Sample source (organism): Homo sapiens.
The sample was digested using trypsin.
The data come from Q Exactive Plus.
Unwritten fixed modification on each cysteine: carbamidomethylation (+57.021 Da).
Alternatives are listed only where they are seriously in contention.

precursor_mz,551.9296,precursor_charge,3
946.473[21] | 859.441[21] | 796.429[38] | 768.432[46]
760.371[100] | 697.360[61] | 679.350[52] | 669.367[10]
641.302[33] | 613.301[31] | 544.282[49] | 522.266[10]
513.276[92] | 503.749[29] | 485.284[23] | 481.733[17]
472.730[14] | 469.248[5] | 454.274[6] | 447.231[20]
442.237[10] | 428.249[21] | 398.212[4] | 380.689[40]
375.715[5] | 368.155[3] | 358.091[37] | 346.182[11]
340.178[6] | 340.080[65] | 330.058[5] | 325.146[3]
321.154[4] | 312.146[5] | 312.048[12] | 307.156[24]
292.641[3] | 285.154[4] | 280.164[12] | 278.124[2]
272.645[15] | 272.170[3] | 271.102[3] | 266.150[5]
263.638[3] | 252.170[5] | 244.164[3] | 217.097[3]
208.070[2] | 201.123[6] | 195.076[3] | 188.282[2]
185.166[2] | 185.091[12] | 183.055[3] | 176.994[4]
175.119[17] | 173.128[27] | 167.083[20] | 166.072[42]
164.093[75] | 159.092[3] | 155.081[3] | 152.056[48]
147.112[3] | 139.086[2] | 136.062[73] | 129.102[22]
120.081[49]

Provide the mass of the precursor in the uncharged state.
Using (m/z − 1.00728) × 3, the mass is 1652.767 Da.

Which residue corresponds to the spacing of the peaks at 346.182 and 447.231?
The gap amounts to 101.049; the matching residue is threonine (T) at residue mass 101.048.

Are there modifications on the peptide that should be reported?
Yes. The peptide carries the following: phosphorylation on S10.

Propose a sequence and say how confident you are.
RSPTAPSVFS(ph)PTGNR
Probability correct: 0.99

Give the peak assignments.
120.081 → Imm-F
175.119 → y1
185.091 → SP internal
263.638 → y5-H2O++
272.645 → y5++
307.156 → y6-H3PO4++
340.178 → b7-H2O++
346.182 → y3
380.689 → y7-H3PO4++
442.237 → b4
447.231 → y4
485.284 → a5
513.276 → b5
522.266 → y10-H3PO4++
544.282 → y5
613.301 → y6-H3PO4
669.367 → a7
679.350 → b7-H2O
697.360 → b7
760.371 → y7-H3PO4
768.432 → a8
796.429 → b8
859.441 → y8-H3PO4
946.473 → y9-H3PO4

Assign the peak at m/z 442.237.
You are looking at b4 at m/z 442.237, which corresponds to the first 4 residues (RSPT), charge 1+.

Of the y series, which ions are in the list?
y1, y3, y4 and y5.

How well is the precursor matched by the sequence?
Compared with the calculated m/z (551.9297), the error amounts to -0.1 ppm.